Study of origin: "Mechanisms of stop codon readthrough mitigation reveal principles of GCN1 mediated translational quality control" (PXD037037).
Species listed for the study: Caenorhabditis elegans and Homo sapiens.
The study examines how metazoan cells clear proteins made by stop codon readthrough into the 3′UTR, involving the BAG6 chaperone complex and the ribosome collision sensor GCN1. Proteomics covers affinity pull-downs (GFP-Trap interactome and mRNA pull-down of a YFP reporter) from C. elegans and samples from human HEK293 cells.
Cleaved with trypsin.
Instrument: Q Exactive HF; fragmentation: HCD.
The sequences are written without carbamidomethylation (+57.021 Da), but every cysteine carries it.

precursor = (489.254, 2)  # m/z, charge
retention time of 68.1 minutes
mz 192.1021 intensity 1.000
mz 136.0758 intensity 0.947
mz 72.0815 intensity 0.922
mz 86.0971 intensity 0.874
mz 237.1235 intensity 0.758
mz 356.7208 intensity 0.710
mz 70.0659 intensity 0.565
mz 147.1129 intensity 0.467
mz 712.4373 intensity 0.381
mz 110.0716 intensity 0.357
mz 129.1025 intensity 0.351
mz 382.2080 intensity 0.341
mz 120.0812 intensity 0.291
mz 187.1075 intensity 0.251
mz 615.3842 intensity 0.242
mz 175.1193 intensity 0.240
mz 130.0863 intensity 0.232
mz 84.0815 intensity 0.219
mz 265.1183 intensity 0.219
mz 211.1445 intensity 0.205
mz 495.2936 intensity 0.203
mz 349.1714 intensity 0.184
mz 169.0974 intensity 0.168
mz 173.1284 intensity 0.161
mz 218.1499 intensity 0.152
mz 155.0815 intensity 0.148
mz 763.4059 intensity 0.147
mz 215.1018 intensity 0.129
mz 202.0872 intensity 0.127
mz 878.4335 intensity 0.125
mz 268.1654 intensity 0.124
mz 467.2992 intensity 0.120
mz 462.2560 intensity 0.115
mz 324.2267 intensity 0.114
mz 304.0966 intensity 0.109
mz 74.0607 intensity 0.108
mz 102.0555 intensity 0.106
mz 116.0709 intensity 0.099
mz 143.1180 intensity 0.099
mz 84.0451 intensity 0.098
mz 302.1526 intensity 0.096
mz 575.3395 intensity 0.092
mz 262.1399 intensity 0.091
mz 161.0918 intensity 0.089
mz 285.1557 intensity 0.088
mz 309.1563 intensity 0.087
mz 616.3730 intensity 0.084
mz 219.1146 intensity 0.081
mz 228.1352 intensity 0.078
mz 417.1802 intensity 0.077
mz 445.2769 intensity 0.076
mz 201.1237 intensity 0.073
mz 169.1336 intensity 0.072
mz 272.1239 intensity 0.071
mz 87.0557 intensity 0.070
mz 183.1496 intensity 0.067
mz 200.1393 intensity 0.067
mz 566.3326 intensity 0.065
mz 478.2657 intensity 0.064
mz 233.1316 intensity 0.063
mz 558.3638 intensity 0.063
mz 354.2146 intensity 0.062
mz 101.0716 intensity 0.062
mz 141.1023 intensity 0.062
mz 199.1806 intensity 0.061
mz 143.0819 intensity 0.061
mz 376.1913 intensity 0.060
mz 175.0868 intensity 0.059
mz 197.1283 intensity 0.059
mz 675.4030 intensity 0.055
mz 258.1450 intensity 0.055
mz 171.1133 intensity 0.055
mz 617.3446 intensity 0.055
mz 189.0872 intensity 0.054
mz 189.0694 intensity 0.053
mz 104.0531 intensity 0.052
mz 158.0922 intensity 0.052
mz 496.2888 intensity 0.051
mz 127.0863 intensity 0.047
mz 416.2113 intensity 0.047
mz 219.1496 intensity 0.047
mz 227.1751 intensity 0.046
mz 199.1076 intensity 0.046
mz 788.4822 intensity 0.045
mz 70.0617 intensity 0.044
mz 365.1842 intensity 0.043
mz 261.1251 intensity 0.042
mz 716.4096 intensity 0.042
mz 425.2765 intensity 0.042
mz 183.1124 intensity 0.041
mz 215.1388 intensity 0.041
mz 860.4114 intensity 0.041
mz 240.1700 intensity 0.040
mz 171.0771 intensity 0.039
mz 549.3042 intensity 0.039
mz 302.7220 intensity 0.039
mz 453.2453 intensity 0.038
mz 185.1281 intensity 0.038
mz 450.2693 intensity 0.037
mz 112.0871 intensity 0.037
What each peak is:
147.1129,y1
262.1399,y2
349.1714,y3
462.2560,y4
575.3395,y5
763.4059,y7
382.2080,y7++
878.4335,y8
215.1018,b2
272.1239,b3
129.1025,y1-H2O
130.0863,y1-NH3
860.4114,y8-H2O
187.1075,a2
302.1526,GML internal
304.0966,N(deam)GM internal
417.1802,N(deam)GML internal
72.0815,imm(V)
84.0815,imm(K-NH3)
86.0971,imm(L/I)
104.0531,imm(M)
Call: VN(deam)GMLLSDK - 0.99
Modified residues: deamidation on N2 | Chemical formula: C41H72N10O15S | Calculated monoisotopic mass: 976.4899 Da | Bond coverage: 8 of 8 | Species: Caenorhabditis elegans | Precursor neutral mass: 976.493 Da